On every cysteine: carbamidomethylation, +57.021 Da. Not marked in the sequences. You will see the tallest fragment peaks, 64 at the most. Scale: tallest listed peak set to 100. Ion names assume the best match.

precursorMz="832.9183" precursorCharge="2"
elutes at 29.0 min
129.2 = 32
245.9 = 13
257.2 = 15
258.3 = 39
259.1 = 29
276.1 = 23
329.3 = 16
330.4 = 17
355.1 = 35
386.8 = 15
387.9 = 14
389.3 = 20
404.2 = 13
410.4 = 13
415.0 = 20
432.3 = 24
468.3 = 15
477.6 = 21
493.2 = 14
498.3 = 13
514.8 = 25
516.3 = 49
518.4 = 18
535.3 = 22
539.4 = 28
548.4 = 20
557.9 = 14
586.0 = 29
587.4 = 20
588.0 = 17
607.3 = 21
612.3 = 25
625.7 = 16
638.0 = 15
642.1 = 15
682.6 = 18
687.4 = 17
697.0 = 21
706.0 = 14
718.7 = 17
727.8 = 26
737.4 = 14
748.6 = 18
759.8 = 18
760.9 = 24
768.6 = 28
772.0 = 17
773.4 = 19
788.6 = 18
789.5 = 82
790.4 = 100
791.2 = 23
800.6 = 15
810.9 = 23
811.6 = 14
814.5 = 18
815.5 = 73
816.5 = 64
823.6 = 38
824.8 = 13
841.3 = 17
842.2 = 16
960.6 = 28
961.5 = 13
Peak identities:
| m/z | ion |
|---|---|
| 129.2 | y1-H2O |
| 276.1 | y2 |
| 518.4 | y4 |
| 535.3 | b5 |
| 687.4 | b7-H2O or y12^2 |
| 823.6 | y7 |
| 960.6 | y8 |
| 961.5 | y8 iso1 |
Match: AYGKDAVHAAYLEEK (confidence 99%)
Chemical formula: C75H113N19O24; Precursor mass error: +0.9 ppm; Cleavages seen: 5 of 14; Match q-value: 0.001; Neutral mass: 1663.822 Da; Residues the ladder does not order: A1-D5, A6-V7, A9-Y11, L12-E13, E14-K15

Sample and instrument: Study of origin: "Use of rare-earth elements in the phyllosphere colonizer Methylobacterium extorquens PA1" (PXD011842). The sample comes from Methylorubrum extorquens PA1. Experimental condition: strain: PA1; material: bacterial cells. Proteolysis: trypsin. The instrument was Orbitrap Fusion, and the fragmentation method was HCD. Fragment m/z values are accurate only to about 0.5.